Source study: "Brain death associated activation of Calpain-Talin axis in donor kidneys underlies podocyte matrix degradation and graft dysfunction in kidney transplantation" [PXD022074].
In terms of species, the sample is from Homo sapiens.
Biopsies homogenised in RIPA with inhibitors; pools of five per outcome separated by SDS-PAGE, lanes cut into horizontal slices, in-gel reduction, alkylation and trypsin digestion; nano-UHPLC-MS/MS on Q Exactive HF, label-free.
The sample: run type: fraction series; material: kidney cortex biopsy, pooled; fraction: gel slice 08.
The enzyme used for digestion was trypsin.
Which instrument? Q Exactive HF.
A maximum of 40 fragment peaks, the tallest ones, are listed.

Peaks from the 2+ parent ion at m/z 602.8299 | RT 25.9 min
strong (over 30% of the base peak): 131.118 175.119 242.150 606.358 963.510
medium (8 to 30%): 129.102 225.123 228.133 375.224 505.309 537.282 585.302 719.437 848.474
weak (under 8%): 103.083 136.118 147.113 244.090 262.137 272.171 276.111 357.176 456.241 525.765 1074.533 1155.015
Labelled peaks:
175.119	y1
505.309	y4
606.358	y5
719.437	y6
963.510	y8
242.150	b2
357.176	b3
1074.533	y9-17
537.282	y9-18^2
225.123	b2-17
What it could be:
  LQDELTTTKR	99%
Modifications: none; Elemental formula: C50H89N15O19; Bonds covered: 6 of 9; Taxon: Homo sapiens; Stretches of unproven order: L1-Q2, T7-K9